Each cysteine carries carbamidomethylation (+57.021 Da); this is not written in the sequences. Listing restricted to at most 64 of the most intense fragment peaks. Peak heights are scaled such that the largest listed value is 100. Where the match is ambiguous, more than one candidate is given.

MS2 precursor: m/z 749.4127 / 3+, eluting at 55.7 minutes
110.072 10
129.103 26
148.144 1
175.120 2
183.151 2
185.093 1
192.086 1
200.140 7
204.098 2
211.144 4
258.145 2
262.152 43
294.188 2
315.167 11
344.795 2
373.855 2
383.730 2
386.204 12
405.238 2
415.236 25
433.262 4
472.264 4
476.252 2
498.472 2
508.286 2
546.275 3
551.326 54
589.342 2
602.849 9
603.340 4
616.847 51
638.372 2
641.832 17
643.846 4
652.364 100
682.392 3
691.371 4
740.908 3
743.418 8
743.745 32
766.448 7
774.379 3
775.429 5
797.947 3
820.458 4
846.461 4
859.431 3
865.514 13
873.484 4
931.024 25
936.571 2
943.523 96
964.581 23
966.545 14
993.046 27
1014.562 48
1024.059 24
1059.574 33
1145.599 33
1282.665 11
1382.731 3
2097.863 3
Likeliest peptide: KADAPVALVVHMAPASVLVDSR 90%
Modified residues: none
Calculated mass: 2245.2253 Da
Precursor error: -4.0 ppm
Matched intensity: 87%
Cleavages seen: 15 of 21
Protein: Zinc phosphodiesterase ELAC protein 2 (ELAC2, Q9BQ52)
Protein positions: 332-353
Organism: Homo sapiens
Stretches of unproven order: P5-L8, S16-L18, V19-D20
Identified fragments:
175.120 → y1
262.152 → y2
476.252 → y4
775.429 → y7
846.461 → y8
943.523 → y9
472.264 → y9^2
1014.562 → y10
1145.599 → y11
1282.665 → y12
641.832 → y12^2
691.371 → y13^2
740.908 → y14^2
931.024 → y18^2
966.545 → y19^2
1024.059 → y20^2
1059.574 → y21^2
200.140 → b2
315.167 → b3
386.204 → b4
766.448 → b8
383.730 → b8^2
865.514 → b9
433.262 → b9^2
964.581 → b10
551.326 → b11^2
616.847 → b12^2
652.364 → b13^2
993.046 → b20^2
873.484 → y17-H2O^2
185.093 → b4-NH3^2
643.846 → b13-NH3^2
820.458 → b17-H2O^2
743.418 → parent-H2O^3
743.745 → parent-NH3^3
258.145 → int. ASV
110.072 → Imm-H

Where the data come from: Taxonomy: Homo sapiens. Fragmentation: HCD.